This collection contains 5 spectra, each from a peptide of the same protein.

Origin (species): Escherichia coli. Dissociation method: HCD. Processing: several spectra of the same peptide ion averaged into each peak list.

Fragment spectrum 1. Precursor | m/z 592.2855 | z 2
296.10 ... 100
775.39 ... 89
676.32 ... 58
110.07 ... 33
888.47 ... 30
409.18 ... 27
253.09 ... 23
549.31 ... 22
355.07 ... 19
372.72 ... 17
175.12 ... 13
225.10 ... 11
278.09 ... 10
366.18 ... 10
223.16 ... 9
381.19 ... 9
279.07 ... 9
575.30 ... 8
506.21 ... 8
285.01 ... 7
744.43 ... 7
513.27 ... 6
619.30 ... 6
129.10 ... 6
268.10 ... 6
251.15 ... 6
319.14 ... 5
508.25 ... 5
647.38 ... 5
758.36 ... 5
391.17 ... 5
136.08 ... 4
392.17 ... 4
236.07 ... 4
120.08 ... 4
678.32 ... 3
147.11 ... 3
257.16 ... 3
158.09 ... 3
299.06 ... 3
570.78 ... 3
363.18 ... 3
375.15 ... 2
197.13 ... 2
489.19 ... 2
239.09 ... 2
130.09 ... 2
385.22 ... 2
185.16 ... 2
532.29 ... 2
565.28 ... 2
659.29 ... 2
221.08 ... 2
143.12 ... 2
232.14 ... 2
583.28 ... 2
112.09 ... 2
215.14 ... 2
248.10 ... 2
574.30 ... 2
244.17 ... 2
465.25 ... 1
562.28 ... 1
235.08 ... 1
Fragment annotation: {"175.12": "y1 +R", "232.14": "y2 +G", "392.17": "y3 +C(+57.02)", "506.21": "y4 +N", "619.30": "y5 +L", "676.32": "y6 +G", "775.39": "y7 +V", "888.47": "y8 +I", "513.27": "y9++ +H", "296.10": "b2 +(+43.01)-DH", "409.18": "b3 +I", "508.25": "b4 +V", "565.28": "b5 +G", "158.09": "y1-NH3", "375.15": "y3-NH3", "489.19": "y4-NH3", "659.29": "y6-NH3", "758.36": "y7-NH3", "278.09": "b2-H2O", "391.17": "b3-H2O", "268.10": "a2", "381.19": "a3", "583.28": "precursor-H2O++", "223.16": "HI-CO internal", "251.15": "HI internal", "110.07": "imm. H", "112.09": "imm. R-NH3"}
Peptide: (+43.01)-DHIVGLNC(+57.02)GR
ID confidence: confident, 99%

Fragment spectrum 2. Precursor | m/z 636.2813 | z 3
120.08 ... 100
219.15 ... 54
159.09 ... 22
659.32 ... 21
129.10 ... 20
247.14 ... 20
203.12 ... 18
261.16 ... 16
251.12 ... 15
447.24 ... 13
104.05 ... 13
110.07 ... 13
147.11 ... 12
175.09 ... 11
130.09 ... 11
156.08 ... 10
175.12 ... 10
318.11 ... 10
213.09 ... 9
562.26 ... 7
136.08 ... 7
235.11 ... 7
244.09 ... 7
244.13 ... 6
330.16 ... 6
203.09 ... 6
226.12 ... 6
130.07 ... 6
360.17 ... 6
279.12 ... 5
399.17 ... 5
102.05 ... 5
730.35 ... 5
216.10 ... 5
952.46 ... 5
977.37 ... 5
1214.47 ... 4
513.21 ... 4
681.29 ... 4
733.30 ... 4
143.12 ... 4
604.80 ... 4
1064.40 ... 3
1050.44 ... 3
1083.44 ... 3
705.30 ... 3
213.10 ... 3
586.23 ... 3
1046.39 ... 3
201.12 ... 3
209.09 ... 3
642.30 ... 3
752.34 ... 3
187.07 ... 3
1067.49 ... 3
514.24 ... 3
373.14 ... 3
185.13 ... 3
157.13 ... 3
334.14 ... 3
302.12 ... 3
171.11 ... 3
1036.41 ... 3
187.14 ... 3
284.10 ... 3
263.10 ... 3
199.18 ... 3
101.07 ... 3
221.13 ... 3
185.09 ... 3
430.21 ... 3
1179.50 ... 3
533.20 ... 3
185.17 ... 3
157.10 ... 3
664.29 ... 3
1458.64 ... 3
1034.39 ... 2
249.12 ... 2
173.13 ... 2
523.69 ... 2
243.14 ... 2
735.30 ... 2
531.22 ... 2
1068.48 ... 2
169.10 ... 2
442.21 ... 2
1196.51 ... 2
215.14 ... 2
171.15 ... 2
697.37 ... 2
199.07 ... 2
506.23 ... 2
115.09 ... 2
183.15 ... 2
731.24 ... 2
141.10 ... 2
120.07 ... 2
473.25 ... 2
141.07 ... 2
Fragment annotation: {"147.11": "y1 +K", "261.16": "y2 +N", "447.24": "y3 +W", "562.26": "y4 +D", "659.32": "y5 +P", "330.16": "y5++", "730.35": "y6 +A", "247.14": "b2 +VF", "586.23": "b5 +MAD(+21.98)", "733.30": "b6 +F", "977.37": "b8 +ED", "1064.40": "b9 +S", "129.10": "y1-H2O", "130.09": "y1-NH3", "244.13": "y2-NH3", "430.21": "y3-NH3", "642.30": "y5-NH3", "1046.39": "b9-H2O", "219.15": "a2", "705.30": "a6", "1036.41": "a9", "141.10": "AP-CO internal", "157.13": "LA-CO internal", "169.10": "AP internal", "173.13": "SL-CO internal", "175.09": "MA-CO internal", "185.09": "PD-CO internal", "185.13": "LA internal", "201.12": "SL internal", "203.09": "MA internal", "213.09": "PD internal", "251.12": "FM-CO internal", "279.12": "FM internal", "302.12": "DW internal", "399.17": "PDW internal", "513.21": "PDWN internal", "102.05": "imm. E", "104.05": "imm. M", "120.08": "imm. F", "159.09": "imm. W"}
Peptide: VFMADFEDSLAPDWNK with a sodium ion in place of a proton (+21.982 Da) (unlocalised)
ID confidence: confident, 99%

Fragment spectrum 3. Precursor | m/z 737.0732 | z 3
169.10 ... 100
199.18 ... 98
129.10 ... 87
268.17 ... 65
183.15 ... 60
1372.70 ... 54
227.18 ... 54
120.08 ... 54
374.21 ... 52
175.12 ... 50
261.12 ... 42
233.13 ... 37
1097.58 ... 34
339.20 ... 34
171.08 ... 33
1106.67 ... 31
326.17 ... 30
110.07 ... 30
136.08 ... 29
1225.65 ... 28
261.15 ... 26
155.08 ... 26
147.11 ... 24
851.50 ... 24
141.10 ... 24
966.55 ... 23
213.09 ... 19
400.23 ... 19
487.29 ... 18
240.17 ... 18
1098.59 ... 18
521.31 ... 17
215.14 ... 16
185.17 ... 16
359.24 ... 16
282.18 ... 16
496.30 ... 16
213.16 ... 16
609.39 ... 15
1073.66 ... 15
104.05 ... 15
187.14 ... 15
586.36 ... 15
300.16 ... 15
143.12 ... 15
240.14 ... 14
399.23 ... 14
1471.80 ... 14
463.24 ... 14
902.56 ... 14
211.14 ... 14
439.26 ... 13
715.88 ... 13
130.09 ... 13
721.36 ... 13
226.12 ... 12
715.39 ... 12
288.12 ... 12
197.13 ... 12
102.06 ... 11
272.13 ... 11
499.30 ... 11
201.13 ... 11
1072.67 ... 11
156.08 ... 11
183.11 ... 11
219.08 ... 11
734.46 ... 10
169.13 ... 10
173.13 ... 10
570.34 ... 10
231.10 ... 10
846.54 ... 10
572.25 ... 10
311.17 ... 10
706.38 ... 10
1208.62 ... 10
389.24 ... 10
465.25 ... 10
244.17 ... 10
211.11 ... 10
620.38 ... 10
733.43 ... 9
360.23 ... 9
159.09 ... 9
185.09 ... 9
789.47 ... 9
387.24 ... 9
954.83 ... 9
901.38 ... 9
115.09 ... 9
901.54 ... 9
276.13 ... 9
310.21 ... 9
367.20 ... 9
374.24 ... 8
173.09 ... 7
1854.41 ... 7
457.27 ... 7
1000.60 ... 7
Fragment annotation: {"175.12": "y1 +R", "359.24": "y3 +AL", "496.30": "y4 +H", "609.39": "y5 +L", "851.50": "y7 +EI", "966.55": "y8 +D", "1097.58": "y9 +M", "1225.65": "y10 +Q", "1372.70": "y11 +F", "1471.80": "y12 +V", "227.18": "b2 +LI", "457.27": "b4 +ET", "570.34": "b5 +L", "240.14": "y4-NH3++", "1208.62": "y10-NH3", "439.26": "b4-H2O", "199.18": "a2", "268.17": "PAV internal", "282.18": "LPA internal", "102.06": "imm. E", "104.05": "imm. M", "110.07": "imm. H", "120.08": "imm. F", "1098.59": "y9 M+1"}
Peptide: LIETLPAVFQMDEILHALR
ID confidence: confident, 99%

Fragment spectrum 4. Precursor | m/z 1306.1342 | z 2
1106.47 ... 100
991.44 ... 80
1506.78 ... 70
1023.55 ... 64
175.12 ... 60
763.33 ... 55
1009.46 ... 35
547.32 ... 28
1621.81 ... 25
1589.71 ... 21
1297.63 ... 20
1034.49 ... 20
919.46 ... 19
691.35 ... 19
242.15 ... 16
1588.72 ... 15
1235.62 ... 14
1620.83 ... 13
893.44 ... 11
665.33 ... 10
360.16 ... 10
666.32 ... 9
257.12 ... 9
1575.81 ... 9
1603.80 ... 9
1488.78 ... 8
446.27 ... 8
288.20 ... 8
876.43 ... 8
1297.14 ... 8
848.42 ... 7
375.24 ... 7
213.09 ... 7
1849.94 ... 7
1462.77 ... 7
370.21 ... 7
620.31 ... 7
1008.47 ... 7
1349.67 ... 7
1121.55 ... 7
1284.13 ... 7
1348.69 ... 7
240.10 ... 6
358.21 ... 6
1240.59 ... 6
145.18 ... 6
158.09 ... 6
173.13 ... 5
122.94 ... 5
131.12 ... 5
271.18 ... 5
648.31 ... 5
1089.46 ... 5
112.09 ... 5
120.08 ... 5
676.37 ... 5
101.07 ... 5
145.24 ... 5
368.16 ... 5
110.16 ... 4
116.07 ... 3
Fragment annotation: {"175.12": "y1 +R", "288.20": "y2 +I", "375.24": "y3 +S", "446.27": "y4 +A", "547.32": "y5 +T", "676.37": "y6 +E", "1023.55": "y9 +FIS", "1235.62": "y11 +PD", "1506.78": "y14 +GTL", "1620.83": "y15 +N", "242.15": "b2 +IQ", "370.21": "b3 +Q", "763.33": "b6 +QQD(+21.98)", "876.43": "b7 +I", "991.44": "b8 +D", "1588.72": "b14", "158.09": "y1-NH3", "271.18": "y2-NH3", "358.21": "y3-NH3", "1488.78": "y14-H2O", "1603.80": "y15-NH3", "1240.59": "y22-H2O++", "848.42": "a7", "1297.14": "precursor-H2O++", "1297.63": "precursor-NH3++", "213.09": "PD internal", "257.12": "QQ internal", "360.16": "PDF internal", "101.07": "imm. Q", "112.09": "imm. R-NH3", "120.08": "imm. F", "1589.71": "b14 M+1", "1621.81": "y15 M+1"}
Peptide: IQQQQDIDNGTLPDFISETASIR + a sodium ion in place of a proton (+21.982 Da) (site open)
ID confidence: confident, 99%

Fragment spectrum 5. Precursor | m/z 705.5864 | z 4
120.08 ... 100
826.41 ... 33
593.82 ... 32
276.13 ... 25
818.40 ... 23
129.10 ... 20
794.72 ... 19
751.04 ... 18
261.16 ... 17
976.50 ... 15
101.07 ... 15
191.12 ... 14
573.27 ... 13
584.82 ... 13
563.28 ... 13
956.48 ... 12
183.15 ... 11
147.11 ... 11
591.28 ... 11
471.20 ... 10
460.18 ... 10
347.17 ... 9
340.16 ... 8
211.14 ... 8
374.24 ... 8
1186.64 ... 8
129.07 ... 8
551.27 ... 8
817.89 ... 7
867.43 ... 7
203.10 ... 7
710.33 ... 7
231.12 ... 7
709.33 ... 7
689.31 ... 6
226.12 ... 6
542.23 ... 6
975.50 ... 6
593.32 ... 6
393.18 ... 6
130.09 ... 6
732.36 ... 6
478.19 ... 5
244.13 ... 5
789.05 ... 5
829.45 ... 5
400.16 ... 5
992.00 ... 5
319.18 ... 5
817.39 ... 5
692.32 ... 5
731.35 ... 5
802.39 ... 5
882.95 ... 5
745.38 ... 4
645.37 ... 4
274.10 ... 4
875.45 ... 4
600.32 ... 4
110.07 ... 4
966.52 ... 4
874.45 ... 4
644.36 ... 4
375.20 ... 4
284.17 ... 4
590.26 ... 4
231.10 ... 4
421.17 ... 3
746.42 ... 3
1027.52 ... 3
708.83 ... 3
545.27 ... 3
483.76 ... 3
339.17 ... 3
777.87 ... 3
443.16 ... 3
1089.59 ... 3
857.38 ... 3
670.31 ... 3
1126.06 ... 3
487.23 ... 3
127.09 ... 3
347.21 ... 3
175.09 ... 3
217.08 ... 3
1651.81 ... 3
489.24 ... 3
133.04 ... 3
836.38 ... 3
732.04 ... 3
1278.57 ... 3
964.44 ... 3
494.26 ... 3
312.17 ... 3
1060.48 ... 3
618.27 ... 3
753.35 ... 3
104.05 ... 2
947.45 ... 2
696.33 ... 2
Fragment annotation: {"147.11": "y1 +K", "261.16": "y2 +N", "374.24": "y3 +L", "829.45": "y7", "966.52": "y8 +H", "483.76": "y8++", "670.31": "y11++ +DEE", "777.87": "y13++ +SK", "1651.81": "y14 +P", "826.41": "y14++", "551.27": "y14+++", "882.95": "y15++ +I", "956.48": "y16++ +F", "992.00": "y17++ +A", "1027.52": "y18++ +A", "129.07": "b2 +GA", "276.13": "b3 +F", "347.17": "b4 +A", "129.10": "y1-H2O", "130.09": "y1-NH3", "244.13": "y2-NH3", "817.39": "y14-H2O++", "817.89": "y14-NH3++", "874.45": "y15-NH3++", "101.07": "a2", "319.18": "a4", "183.15": "IP-CO internal", "211.14": "IP internal", "104.05": "imm. M", "110.07": "imm. H", "120.08": "imm. F"}
Peptide: GAFAMGGM(+43.01)AAFIPSKDEEHNNQVLNK
ID confidence: confident, 99%

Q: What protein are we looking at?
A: Malate synthase A (aceB, P08997).

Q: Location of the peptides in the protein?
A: IQQQQDIDNGTLPDFISETASIR (52-74), VFMADFEDSLAPDWNK (113-128), LIETLPAVFQMDEILHALR (248-266), DHIVGLNCGR (267-276), GAFAMGGMAAFIPSKDEEHNNQVLNK (323-348).

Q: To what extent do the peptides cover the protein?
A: 94 of 533 residues (18%).